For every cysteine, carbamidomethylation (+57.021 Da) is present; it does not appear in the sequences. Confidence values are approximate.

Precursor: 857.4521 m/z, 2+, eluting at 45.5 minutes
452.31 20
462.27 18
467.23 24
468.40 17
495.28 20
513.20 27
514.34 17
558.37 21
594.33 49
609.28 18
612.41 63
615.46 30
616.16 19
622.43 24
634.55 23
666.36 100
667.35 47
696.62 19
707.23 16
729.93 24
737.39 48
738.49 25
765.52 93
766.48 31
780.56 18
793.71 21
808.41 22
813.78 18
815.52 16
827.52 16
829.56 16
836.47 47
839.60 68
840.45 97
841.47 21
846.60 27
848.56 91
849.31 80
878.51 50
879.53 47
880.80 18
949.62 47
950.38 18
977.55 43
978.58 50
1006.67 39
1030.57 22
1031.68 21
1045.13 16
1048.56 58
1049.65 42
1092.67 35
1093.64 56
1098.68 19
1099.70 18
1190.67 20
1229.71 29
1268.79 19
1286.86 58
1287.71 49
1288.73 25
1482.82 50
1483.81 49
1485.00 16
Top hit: ALATAGHDVLVGYVDGR - 0.99
Mods: none
Calculated monoisotopic mass: 1712.8846 Da
Explained intensity: 51%
Bonds covered: 11 of 16
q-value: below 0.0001
Measured neutral mass: 1712.890 Da
Order not shown by the fragments: A1-A3, T4-A5, V14-D15, G16-R17
Ions assigned: y5 at 609.28, y6 at 666.36, y7 at 765.52, y8 at 878.51, y9 at 977.55, y10 at 1092.67, y11 at 1229.71, y11^2 at 615.46, y12 at 1286.86, y14^2 at 729.93, b7 at 622.43, b8 at 737.39, b9 at 836.47, b10 at 949.62, b11 at 1048.56, b13 at 1268.79, b15 at 1482.82, b6-H2O at 467.23, b11-H2O at 1030.57, prec-H2O^2 at 848.56, y6+i at 667.35, b8+i at 738.49, y7+i at 766.48, b11+i at 1049.65, y12+i at 1287.71, b15+i at 1483.81

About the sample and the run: Species sampled: Cutibacterium granulosum DSM 20700. Digestion protease: trypsin. Acquired on Orbitrap Fusion Lumos with CID. Low-resolution MS/MS; allow 0.5 m/z on fragment masses.